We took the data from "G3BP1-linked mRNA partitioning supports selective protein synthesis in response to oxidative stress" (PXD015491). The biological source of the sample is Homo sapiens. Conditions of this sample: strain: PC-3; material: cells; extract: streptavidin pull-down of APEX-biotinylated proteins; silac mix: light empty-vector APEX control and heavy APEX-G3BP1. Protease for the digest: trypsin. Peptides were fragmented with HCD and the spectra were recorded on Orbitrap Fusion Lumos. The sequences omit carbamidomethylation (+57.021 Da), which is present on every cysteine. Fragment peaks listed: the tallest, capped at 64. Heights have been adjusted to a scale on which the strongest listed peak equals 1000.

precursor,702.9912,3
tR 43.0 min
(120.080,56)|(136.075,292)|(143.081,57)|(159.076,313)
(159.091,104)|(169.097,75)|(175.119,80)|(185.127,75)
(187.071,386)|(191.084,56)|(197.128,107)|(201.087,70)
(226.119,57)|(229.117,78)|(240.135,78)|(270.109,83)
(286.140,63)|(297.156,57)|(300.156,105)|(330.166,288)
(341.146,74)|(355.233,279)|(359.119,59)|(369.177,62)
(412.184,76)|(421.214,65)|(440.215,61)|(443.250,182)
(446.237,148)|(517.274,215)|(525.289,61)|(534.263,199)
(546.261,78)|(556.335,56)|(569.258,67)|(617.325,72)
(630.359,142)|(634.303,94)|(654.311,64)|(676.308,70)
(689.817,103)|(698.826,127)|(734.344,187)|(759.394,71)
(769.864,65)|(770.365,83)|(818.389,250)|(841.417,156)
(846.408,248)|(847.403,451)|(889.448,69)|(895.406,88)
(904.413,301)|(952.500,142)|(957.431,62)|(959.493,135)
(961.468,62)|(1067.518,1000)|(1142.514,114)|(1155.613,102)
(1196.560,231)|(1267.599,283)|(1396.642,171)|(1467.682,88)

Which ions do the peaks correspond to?
185.127	y1 +R[Label:13C(6)15N(4)]
355.233	y3 +GL
617.325	y5 +FD
841.417	y7 +HS
421.214	y7 2+
1067.518	y9 +PE
534.263	y9 2+
1196.560	y10 +E
1267.599	y11 +A
634.303	y11 2+
1396.642	y12 +E
698.826	y12 2+
1467.682	y13 +A
734.344	y13 2+
769.864	y14 2+ +A
818.389	y15 2+ +P
904.413	y17 2+ +DG
187.071	b2 +DA
300.156	b3 +L
569.258	b6 +DGP
689.817	y12-H2O 2+
895.406	y17-H2O 2+
159.076	a2
143.081	int. AA
169.097	int. PA
201.087	int. AE
226.119	int. GPA
229.117	int. LD
240.135	int. PAA
270.109	int. DGP
286.140	int. LDG
297.156	int. GPAA
341.146	int. DGPA
369.177	int. PAAE
440.215	int. PAAEA
120.080	imm F
770.365	y14 2+ 13C

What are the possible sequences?
#1 DALDGPAAEAEPEHSFDGLR[Label:13C(6)15N(4)] (0.99)

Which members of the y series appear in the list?
y1, y3, y5, y7, y9, y10, y11, y12, y13, y14, y15 and y17.

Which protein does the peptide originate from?
Plectin (PLEC, Q15149), residues 2768 to 2787.

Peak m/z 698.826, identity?
m/z 698.826 is due to y12 2+, that is, the last 12 residues (EAEPEHSFDGLR), charge 2+.